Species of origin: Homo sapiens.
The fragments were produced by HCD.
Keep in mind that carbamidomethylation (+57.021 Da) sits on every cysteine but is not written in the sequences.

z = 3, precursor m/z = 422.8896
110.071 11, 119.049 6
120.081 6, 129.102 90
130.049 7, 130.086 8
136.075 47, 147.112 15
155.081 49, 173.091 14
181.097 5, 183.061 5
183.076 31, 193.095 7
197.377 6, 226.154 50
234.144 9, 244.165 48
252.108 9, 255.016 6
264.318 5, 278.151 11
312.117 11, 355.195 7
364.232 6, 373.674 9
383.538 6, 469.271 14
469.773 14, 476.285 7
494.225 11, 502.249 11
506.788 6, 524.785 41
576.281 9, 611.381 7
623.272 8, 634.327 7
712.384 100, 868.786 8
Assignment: EAEPKPLEEPK
Conf.: firm
Alternative assignments: nothing close
Modified residues: none
Theoretical neutral mass: 1265.6503 Da
Source protein: Putative RNA-binding protein 15B (RBM15B, Q8NDT2)
Species: Homo sapiens
Residues the ladder does not order: E1-E3, P4-K5, P6-L7
Peak labels:
110.071 11 [none], 119.049 6 [none]
120.081 6 [none], 129.102 90 [y1-H2O]
130.049 7 [none], 130.086 8 [y1-NH3]
136.075 47 [none], 147.112 15 [y1]
155.081 49 [none], 173.091 14 [a2]
181.097 5 [none], 183.061 5 [none]
183.076 31 [b2-H2O], 193.095 7 [none]
197.377 6 [none], 226.154 50 [y2-H2O]
234.144 9 [none], 244.165 48 [y2]
252.108 9 [none], 255.016 6 [none]
264.318 5 [none], 278.151 11 [none]
312.117 11 [b3-H2O], 355.195 7 [y3-H2O]
364.232 6 [none], 373.674 9 [none]
383.538 6 [none], 469.271 14 [y8++]
469.773 14 [y8++ isotope], 476.285 7 [none]
494.225 11 [none], 502.249 11 [y4]
506.788 6 [none], 524.785 41 [y9-H2O++]
576.281 9 [none], 611.381 7 [none]
623.272 8 [none], 634.327 7 [none]
712.384 100 [y6], 868.786 8 [none]